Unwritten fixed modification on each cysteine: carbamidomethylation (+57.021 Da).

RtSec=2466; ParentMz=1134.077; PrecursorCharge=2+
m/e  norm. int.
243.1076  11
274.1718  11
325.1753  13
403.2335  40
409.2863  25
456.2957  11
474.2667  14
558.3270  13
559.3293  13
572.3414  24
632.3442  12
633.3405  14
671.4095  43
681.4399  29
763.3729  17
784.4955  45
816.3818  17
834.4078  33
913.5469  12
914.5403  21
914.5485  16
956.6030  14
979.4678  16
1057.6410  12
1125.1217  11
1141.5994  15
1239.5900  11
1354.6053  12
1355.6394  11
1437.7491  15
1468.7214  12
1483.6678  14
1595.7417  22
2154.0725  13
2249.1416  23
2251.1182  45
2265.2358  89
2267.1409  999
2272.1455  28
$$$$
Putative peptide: LPVVYVIEN(deam)NQYAMGTAVER [probable]; LPVVYVIENN(deam)QYAMGTAVER [unlikely]
PTMs: deamidation on N9
Formula: C101H159N25O32S
Theoretical neutral mass: 2266.1304 Da
Explained intensity: 74%
Backbone bonds with an ion: 13 of 19
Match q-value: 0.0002
Species: Caulobacter vibrioides
Neutral mass: 2266.139 Da
Residues whose order the peaks leave open: P2-V3, N10-Y12, G15-T16, V18-R20
Ion assignments for the first candidate: {"403.2335": "y3+", "409.2863": "b4+", "474.2667": "y4+", "572.3414": "b5+", "632.3442": "y6+", "671.4095": "b6+", "763.3729": "y7+", "784.4955": "b7+", "834.4078": "y8+", "913.5469": "b8+", "979.4678": "y17++", "1239.5900": "y11+", "1354.6053": "y12+", "1483.6678": "y13+", "2154.0725": "y19+", "2267.1409": "parent+"}

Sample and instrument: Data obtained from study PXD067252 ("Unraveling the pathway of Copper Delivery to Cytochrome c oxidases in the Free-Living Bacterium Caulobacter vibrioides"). The sample was taken from Caulobacter vibrioides NA1000. Conditions of this sample: strain: NA1000; material: whole cells. Enzyme used for proteolysis: trypsin. Acquisition instrument: timsTOF Pro.